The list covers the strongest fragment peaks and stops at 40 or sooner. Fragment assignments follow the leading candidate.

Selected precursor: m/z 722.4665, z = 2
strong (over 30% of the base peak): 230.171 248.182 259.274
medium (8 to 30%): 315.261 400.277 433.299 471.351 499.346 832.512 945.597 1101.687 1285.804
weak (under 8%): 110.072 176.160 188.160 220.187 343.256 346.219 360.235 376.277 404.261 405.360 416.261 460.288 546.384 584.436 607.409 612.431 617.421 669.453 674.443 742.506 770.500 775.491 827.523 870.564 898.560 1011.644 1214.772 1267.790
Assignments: whole tag at 230.171, a1 at 315.261, b1 at 343.256, y1 at 376.277, b2 at 400.277, y2 at 433.299, a3 at 471.351, b3 at 499.346, y3 at 546.384, a4 at 584.436, b4 at 612.431, y4 at 617.421, b5 at 669.453, y5 at 674.443, a6 at 742.506, b6 at 770.500, y6 at 775.491, b7 at 827.523, y7 at 832.512, a8 at 870.564, b8 at 898.560, y8 at 945.597, b9 at 1011.644, y10 at 1101.687
ID: [+229.1629]-IGVIGTGAIGK[+229.1629]
Posterior probability: 99%
Modifications: a TMT 6/10/11-plex tag on the N-terminus and a TMT 6/10/11-plex tag on K11 | Formula: C60[13C]8H120N14[15N]2O17 | Theoretical neutral mass: 1442.9226 Da | Error: -2.9 ppm | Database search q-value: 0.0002 | Source protein: Inositol 2-dehydrogenase/D-chiro-inositol 3-dehydrogenase (iolG, P26935) | Protein positions: 5-15 | Species: Bacillus subtilis | Neutral mass: 1442.918 Da

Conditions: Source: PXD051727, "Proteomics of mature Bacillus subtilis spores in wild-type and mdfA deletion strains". In terms of species, the sample is from Bacillus subtilis PY79. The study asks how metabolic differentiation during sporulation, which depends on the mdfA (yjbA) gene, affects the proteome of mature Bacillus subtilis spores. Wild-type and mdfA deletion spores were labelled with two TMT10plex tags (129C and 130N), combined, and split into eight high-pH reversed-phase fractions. The sample: strain: PY79; material: mature spores; extract: high pH reversed-phase peptide fraction; fraction: 8. Enzyme: trypsin. Tandem mass spectra were obtained on Orbitrap Fusion.